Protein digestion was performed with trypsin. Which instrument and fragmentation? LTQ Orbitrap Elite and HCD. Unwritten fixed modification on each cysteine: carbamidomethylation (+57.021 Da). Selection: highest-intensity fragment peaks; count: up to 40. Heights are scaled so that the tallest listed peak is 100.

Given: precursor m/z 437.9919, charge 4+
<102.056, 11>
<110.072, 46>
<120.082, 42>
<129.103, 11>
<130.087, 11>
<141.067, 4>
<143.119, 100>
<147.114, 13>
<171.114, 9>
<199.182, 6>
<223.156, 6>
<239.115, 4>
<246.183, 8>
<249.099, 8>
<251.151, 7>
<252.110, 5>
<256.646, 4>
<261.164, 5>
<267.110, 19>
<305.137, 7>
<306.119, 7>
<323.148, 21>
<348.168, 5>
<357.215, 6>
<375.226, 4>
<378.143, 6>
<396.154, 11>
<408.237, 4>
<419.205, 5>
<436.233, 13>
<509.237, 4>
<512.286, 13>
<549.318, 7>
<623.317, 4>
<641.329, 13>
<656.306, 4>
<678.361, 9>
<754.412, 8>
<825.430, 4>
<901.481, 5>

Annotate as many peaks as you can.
[(143.119, "a(2)"), (110.072, "Imm-H"), (120.082, "Imm-F"), (323.148, "internal ANH"), (267.110, "internal EH"), (147.114, "y(1)"), (436.233, "internal IANH"), (512.286, "y(4)"), (641.329, "y(5)"), (102.056, "Imm-E"), (129.103, "y(1)-18"), (130.087, "y(1)-17"), (396.154, "internal EHE"), (171.114, "b(2)"), (249.099, "internal EH-18"), (754.412, "y(6)"), (246.183, "y(2)"), (251.151, "internal HL"), (357.215, "y(3)-18"), (378.143, "internal EHE-18"), (223.156, "internal HL-28"), (252.110, "internal NH"), (901.481, "y(7)"), (623.317, "y(5)-18"), (375.226, "y(3)"), (509.237, "internal LEHE"), (239.115, "internal EH-28"), (256.646, "y(4)(2+)")]

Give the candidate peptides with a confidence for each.
- GIANHLIEFLEHEVK (prob. 99%)

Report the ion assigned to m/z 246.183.
Peak m/z 246.183 -> y(2): the last 2 residues (VK), charge 1+.